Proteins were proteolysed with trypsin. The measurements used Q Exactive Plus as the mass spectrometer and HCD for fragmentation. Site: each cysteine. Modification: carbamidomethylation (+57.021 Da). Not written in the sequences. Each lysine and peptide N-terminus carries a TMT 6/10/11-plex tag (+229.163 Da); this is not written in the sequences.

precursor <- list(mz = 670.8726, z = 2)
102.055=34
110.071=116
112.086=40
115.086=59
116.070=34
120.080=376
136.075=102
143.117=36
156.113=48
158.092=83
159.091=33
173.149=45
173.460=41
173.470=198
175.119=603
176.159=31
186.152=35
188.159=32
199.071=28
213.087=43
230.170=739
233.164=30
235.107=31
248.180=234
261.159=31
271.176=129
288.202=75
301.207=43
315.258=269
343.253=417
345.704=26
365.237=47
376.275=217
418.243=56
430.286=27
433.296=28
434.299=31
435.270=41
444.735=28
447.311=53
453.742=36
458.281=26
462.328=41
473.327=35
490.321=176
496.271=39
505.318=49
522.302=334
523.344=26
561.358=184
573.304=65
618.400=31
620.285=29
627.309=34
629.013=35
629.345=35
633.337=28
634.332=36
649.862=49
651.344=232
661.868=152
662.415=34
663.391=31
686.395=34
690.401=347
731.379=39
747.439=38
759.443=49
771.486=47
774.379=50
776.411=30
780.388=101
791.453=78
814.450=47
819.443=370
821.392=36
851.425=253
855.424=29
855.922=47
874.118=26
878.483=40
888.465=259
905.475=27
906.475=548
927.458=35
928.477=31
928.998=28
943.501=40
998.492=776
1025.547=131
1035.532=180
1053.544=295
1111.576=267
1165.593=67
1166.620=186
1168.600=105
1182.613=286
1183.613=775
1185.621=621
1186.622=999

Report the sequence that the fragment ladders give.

The 2+ precursor ion, m/z 670.8726, has neutral mass 1339.731 Da.

y series read C-terminus first; origin at water plus a proton (19.018):
y1 175.119: +156.101 = R
y2 288.202: +113.083 = L/I
y3 435.270: +147.068 = F
y4 522.302: +87.032 = S
y5 651.344: +129.042 = E
y6 780.388: +129.044 = E
y7 851.425: +71.037 = A
y8 998.492: +147.067 = F
From the last y ion to the intact peptide (MH+): 342.25 = L/I with the terminal +229.16

b ladder, starting at 1.007 for a proton, read from the N-terminus:
b1 343.253: +342.246 = L/I with the terminal +229.16
b2 490.321: +147.068 = F
b3 561.358: +71.037 = A
b4 690.401: +129.043 = E
b5 819.443: +129.042 = E
b6 906.475: +87.032 = S
b7 1053.544: +147.069 = F
b8 1166.620: +113.076 = L/I
Remainder from the last b ion to MH+ minus water: 156.11 = R

Peptide matched to the spectrum: LFAEESFLR, computed mass 1339.734 Da. Telling L from I takes more than these masses.

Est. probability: 99%
Ion assignments:
102.06 imm. E
112.09 imm. R-NH3
120.08 imm. F
158.09 y1-NH3
175.12 y1
230.17 tag ion
233.16 internal FL-CO
235.11 internal SF
261.16 internal FL
271.18 y2-NH3
288.20 y2
315.26 a1
343.25 b1
418.24 y3-NH3
435.27 y3
462.33 a2
490.32 b2
522.30 y4
561.36 b3
633.34 y5-H2O
651.34 y5
661.87 precursor-H2O 2+
690.40 b4
780.39 y6
791.45 a5
819.44 b5
851.43 y7
878.48 a6
888.47 b6-H2O
906.48 b6
998.49 y8
1025.55 a7
1035.53 b7-H2O
1053.54 b7
1166.62 b8
Likely co-fragmented peptide: VEDLQESDVGTGCGLFEIEK (4+), giving y1 376.28, b2 458.28, y2 505.32, b3 573.30, y3 618.40, b4 686.40, y4 747.44, b5 814.45